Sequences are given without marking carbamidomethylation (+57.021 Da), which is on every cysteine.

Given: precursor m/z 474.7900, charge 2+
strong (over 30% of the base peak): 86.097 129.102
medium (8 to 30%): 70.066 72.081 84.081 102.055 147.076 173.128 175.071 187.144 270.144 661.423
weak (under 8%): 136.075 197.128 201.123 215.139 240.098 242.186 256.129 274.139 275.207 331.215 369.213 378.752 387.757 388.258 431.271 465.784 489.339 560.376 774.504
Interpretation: SSLTATIKK
Certainty: 99%
Modified residues: none
Precursor mass error: +0.3 ppm
Bonds covered: 6 of 8
Residues the ladder does not order: T6-I7
Annotation:
mz,ion
84.081,K-NH3 immonium
86.097,L/I immonium
129.102,y1-H2O
147.076,a2
173.128,int SL-CO
175.071,b2
187.144,int LT-CO
197.128,int LT-H2O
201.123,int SL
215.139,int LT
242.186,int IK
256.129,int TAT-H2O
270.144,b3-H2O
274.139,int TAT
275.207,y2
331.215,y6²⁺
378.752,y7-H2O²⁺
387.757,y7²⁺
431.271,y8²⁺
465.784,p-H2O²⁺
489.339,y4
560.376,y5
661.423,y6
774.504,y7

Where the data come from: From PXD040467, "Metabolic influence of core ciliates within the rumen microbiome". Taxonomy: Bos taurus. The sample: material: rumen fluid; extract: SDS lysate, in-gel tryptic digest. The sample was digested using trypsin. Measurements were performed with Q Exactive HF as the instrument.